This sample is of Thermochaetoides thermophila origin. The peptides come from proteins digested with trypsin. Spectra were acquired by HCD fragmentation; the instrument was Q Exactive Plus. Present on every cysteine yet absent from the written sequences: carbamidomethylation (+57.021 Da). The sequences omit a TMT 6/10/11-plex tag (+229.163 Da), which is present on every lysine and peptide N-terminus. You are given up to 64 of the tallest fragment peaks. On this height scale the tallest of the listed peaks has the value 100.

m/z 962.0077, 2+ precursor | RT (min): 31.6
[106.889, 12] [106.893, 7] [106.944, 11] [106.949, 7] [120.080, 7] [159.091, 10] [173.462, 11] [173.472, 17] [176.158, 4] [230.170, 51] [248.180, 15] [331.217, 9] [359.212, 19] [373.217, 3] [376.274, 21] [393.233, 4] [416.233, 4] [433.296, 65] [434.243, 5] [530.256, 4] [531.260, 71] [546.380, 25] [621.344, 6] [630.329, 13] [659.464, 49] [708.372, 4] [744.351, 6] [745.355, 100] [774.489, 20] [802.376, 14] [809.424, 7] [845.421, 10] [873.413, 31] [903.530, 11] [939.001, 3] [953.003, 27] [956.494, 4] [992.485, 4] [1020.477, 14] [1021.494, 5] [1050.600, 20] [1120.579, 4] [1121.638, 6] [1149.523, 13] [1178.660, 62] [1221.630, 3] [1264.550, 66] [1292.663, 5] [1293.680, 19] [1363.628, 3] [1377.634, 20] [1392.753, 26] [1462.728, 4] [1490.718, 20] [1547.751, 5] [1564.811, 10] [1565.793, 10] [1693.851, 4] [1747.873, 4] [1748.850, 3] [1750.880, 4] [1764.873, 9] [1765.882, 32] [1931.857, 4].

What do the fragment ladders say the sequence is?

The precursor ion (m/z 962.0077, charge 2+) has a neutral mass of 1922.001 Da.

Reading the y ions from the C-terminus, with water plus a proton (19.018) as the start:
y1 376.274: +357.256 = K(+229.16)
y2 433.296: +57.022 = G
y3 546.380: +113.084 = L/I
y4 659.464: +113.084 = L/I
y5 774.489: +115.025 = D
y6 903.530: +129.041 = E
y7 1050.600: +147.070 = F
y8 1121.638: +71.038 = A
y9 1178.660: +57.022 = G
y10 1293.680: +115.020 = D
y11 1392.753: +99.073 = V
y13 1564.811: +172.058 = a gap (could be D + G, in either order)
Last y ion to MH+: 358.20 = E with the terminal +229.16

With a proton (1.007) as the starting point, the b ladder from the N-terminus reads:
b1 359.212: +358.205 = E with the terminal +229.16
b2 416.233: +57.021 = G
b3 531.260: +115.027 = D
b4 630.329: +99.069 = V
b5 745.355: +115.026 = D
b6 802.376: +57.021 = G
b7 873.413: +71.037 = A
b8 1020.477: +147.064 = F
b9 1149.523: +129.046 = E
b10 1264.550: +115.027 = D
b11 1377.634: +113.084 = L/I
b12 1490.718: +113.084 = L/I
b13 1547.751: +57.033 = G
Step from the final b ion to the whole peptide (MH+ - H2O): 357.25 = K(+229.16)

The spectrum matches EGDVDGAFEDLIGK, whose calculated mass is 1922.004 Da. Caveat: nothing in these steps tells L from I.

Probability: 99%
Interpreted peaks:
imm F	120.080
intact tag	230.170
a1	331.217
b1	359.212
y1	376.274
b2	416.233
y2	433.296
b3	531.260
y3	546.380
b4	630.329
y4	659.464
b5	745.355
y5	774.489
b6	802.376
a7	845.421
b7	873.413
y6	903.530
parent-H2O++	953.003
a8	992.485
b8	1020.477
y7	1050.600
y8	1121.638
b9	1149.523
y9	1178.660
b10	1264.550
y10	1293.680
b11	1377.634
y11	1392.753
a12	1462.728
b12	1490.718
b13	1547.751
y13	1564.811